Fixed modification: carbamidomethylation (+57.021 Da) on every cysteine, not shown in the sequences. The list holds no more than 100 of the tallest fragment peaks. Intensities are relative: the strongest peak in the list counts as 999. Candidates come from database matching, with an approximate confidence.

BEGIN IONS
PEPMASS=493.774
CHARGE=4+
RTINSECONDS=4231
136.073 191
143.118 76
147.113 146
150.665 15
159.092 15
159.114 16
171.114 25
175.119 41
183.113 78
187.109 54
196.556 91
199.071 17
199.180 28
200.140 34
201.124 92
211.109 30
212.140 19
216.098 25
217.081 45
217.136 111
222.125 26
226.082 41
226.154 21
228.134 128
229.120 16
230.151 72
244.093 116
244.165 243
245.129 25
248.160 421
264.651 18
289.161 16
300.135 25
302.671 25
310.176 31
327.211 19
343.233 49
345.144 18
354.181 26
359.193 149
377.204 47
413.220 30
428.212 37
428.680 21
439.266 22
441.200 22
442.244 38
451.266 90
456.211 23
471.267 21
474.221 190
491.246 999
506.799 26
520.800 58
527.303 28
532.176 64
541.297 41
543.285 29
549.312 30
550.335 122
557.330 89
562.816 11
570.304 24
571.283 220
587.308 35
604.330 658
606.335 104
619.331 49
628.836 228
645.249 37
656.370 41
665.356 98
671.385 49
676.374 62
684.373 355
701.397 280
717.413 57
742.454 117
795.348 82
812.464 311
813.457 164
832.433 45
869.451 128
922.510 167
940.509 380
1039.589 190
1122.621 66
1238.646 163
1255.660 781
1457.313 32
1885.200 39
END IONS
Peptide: GIRDELKQVTDLLNETK
Confidence: high
From protein: GST N-terminal domain-containing protein (SMACR_00542, A0A8S9A122); Protein positions: 179-195; Precursor neutral mass: 1971.067 Da; Residues whose order the peaks leave open: G1-I2
Fragment matches: {"143.118": "a2", "147.113": "y1", "171.114": "b2", "183.113": "internal VT-H2O", "199.071": "internal TD-H2O", "200.140": "internal QV-CO", "201.124": "internal VT", "216.098": "internal NE-CO", "217.081": "internal TD", "226.082": "internal NE-H2O", "228.134": "internal QV", "229.120": "internal DL", "230.151": "y2-H2O", "244.093": "internal NE", "248.160": "y2", "302.671": "y5 2+", "327.211": "b3", "359.193": "y3-H2O", "377.204": "y3", "442.244": "b4", "474.221": "y4-NH3", "491.246": "y4", "543.285": "a5", "571.283": "b5", "587.308": "y5-NH3", "604.330": "y5", "619.331": "b11-H2O 2+", "656.370": "a6", "676.374": "b12-NH3 2+", "684.373": "b6", "701.397": "y12 2+", "717.413": "y6", "812.464": "b7", "832.433": "y7", "922.510": "b8-H2O", "940.509": "b8", "1039.589": "b9", "1122.621": "b10-H2O", "1238.646": "b11-NH3", "1255.660": "b11"}

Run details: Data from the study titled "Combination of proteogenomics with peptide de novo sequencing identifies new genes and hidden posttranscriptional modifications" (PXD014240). This one is from Sordaria macrospora. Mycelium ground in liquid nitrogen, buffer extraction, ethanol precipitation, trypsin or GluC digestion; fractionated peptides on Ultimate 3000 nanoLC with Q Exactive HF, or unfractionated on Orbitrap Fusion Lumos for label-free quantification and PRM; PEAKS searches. Experimental condition: strain: R19027 (wild type); genotype: wild type; genome: PRJNA391581; material: mycelium; time: 7 days; medium: BMM liquid medium; method: trypsin digestion, pH 8. Protease: trypsin.